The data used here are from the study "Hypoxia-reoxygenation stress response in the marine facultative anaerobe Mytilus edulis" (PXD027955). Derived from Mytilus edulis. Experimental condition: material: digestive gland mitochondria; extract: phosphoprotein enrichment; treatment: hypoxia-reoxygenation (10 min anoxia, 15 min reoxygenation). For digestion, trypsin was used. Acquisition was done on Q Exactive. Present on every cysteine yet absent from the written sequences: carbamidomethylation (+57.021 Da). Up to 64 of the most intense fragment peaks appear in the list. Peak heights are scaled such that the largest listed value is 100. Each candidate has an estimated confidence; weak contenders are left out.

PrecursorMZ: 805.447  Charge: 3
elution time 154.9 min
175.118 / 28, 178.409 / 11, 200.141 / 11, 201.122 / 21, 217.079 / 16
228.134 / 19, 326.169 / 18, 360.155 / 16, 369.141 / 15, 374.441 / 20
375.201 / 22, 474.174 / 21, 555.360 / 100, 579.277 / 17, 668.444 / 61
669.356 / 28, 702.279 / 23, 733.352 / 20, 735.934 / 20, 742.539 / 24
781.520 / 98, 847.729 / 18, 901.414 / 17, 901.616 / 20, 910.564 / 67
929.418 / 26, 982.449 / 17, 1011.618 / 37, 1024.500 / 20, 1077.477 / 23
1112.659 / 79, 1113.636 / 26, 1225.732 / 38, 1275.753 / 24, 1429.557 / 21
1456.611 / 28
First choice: TDEQEVINFLLTTEIIPLGLR
Match confidence: almost certain, 99%
Molecular formula: C109H180N26O35
Theoretical neutral mass: 2413.3104 Da
Explained intensity: 61%
Backbone bonds with an ion: 12 of 20
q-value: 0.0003
From protein: CCR4-NOT transcription complex subunit 9 (MEDL_48724, A0A8S3U0D1)
Location: 158-178
Precursor neutral mass: 2413.319 Da
Residues the ladder does not order: T1-D2, E3-Q4, E5-V6, I7-N8, F9-L10, P17-L20
Annotated peaks:
175.118 / 28 [y_1], 178.409 / 11 [none], 200.141 / 11 [none], 201.122 / 21 [none], 217.079 / 16 [b_2]
228.134 / 19 [int IN], 326.169 / 18 [none], 360.155 / 16 [none], 369.141 / 15 [none], 374.441 / 20 [none]
375.201 / 22 [int INF], 474.174 / 21 [b_4], 555.360 / 100 [y_5], 579.277 / 17 [none], 668.444 / 61 [y_6]
669.356 / 28 [none], 702.279 / 23 [b_6], 733.352 / 20 [none], 735.934 / 20 [none], 742.539 / 24 [none]
781.520 / 98 [y_7], 847.729 / 18 [none], 901.414 / 17 [a_8], 901.616 / 20 [none], 910.564 / 67 [y_8]
929.418 / 26 [b_8], 982.449 / 17 [none], 1011.618 / 37 [y_9], 1024.500 / 20 [none], 1077.477 / 23 [none]
1112.659 / 79 [y_10], 1113.636 / 26 [none], 1225.732 / 38 [y_11], 1275.753 / 24 [none], 1429.557 / 21 [none]
1456.611 / 28 [none]